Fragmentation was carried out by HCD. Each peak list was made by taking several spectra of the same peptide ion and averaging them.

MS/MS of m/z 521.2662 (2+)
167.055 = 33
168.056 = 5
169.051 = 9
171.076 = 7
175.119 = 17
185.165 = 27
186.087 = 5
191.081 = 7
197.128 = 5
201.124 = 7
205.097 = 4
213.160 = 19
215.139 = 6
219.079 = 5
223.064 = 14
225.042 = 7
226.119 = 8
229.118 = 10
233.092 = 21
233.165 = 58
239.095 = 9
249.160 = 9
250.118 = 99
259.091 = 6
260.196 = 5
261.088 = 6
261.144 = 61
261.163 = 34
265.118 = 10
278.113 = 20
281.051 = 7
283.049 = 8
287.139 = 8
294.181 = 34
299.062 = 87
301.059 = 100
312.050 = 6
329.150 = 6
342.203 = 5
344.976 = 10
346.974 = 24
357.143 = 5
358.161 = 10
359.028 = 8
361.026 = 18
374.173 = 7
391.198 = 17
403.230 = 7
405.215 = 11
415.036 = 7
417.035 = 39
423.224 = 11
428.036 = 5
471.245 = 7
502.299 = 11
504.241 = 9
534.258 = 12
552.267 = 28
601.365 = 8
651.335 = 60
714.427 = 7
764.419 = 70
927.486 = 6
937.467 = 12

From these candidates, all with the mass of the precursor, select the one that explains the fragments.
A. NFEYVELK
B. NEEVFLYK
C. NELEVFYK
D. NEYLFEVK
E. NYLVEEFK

Choice E, NYLVEEFK. Matched fragment ions of the b and y series: 2 for A, 1 for B, 1 for C, 1 for D and 8 for E.

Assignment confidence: firm, 99%
Marked peaks:
250.118,a(2)
261.088,b(2)-NH3
278.113,b(2)
294.181,y(2)
342.203,int(LVE)
358.161,int(VEE)
374.173,b(3)-NH3
391.198,b(3)
405.215,y(3)-H2O
423.224,y(3)
471.245,int(LVEE)
534.258,y(4)-H2O
552.267,y(4)
651.335,y(5)
764.419,y(6)
927.486,y(7)